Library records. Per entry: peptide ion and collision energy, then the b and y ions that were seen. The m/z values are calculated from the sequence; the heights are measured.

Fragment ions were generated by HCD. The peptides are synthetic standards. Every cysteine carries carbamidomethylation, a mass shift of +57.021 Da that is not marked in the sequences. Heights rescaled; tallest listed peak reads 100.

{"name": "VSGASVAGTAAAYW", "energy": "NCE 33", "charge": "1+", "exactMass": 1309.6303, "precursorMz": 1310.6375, "mz_values": [187.108, 205.097, 244.129, 315.166, 368.160, 402.198, 501.267, 572.304, 730.373, 801.410, 872.447], "intensity_values": [40, 61, 49, 100, 67, 87, 53, 49, 32, 32, 29], "assignment": ["b2", "y1", "b3", "b4", "y2", "b5", "b6", "b7", "b9", "b10", "b11"]}

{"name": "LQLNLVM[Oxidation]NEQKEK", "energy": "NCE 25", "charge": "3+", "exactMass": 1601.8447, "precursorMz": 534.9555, "mz_values": [147.113, 242.150, 266.658, 276.155, 355.234, 388.201, 404.250, 461.719, 469.277, 511.253, 532.309, 567.795, 582.361, 624.816, 661.352, 664.356, 681.358, 728.877, 745.388, 775.394, 828.465, 922.430, 1021.498, 1134.582, 1199.609, 1248.625], "intensity_values": [1, 32, 1, 1, 3, 1, 1, 2, 1, 5, 1, 5, 2, 19, 1, 1, 100, 1, 16, 1, 1, 2, 1, 1, 1, 1], "assignment": ["y1", "b2", "y4^2", "y2", "b3", "y6^2", "y3", "y7^2", "b4", "y8^2", "y4", "y9^2", "b5", "y10^2", "y5", "b11^2", "y11^2", "b12^2", "y12^2", "y6", "b7", "y7", "y8", "y9", "b10", "y10"]}

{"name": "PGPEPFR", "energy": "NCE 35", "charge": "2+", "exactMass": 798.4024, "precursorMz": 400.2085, "mz_values": [155.081, 175.119, 323.171, 419.240, 548.283, 645.336, 702.357], "intensity_values": [47, 100, 17, 54, 9, 30, 65], "assignment": ["b2", "y1", "y5^2", "y3", "y4", "y5", "y6"]}

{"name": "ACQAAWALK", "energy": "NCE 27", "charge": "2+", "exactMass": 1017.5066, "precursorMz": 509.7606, "mz_values": [147.113, 232.075, 260.197, 294.679, 331.234, 360.134, 394.227, 431.171, 474.242, 502.208, 517.313, 588.350, 659.388, 688.287, 759.324, 787.446, 872.408, 947.477], "intensity_values": [10, 56, 9, 1, 14, 11, 2, 7, 40, 3, 14, 22, 55, 3, 2, 100, 1, 2], "assignment": ["y1", "b2", "y2", "y5^2", "y3", "b3", "y7^2", "b4", "y8^2", "b5", "y4", "y5", "y6", "b6", "b7", "y7", "b8", "y8"]}

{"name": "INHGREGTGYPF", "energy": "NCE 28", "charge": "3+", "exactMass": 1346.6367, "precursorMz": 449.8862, "mz_values": [166.086, 228.134, 263.139, 354.183, 365.193, 382.694, 422.215, 433.217, 461.728, 463.722, 483.224, 492.233, 543.260, 560.762, 578.316, 584.271, 591.786, 707.358, 764.380, 922.449], "intensity_values": [4, 7, 96, 1, 7, 2, 1, 7, 100, 1, 1, 1, 73, 1, 1, 1, 1, 1, 1, 56], "assignment": ["y1", "b2", "y2", "b6^2", "b3", "b7^2", "b4", "b8^2", "b9^2", "y8^2", "y4", "y9^2", "b10^2", "y10^2", "b5", "y5", "b11^2", "b6", "b7", "b9"]}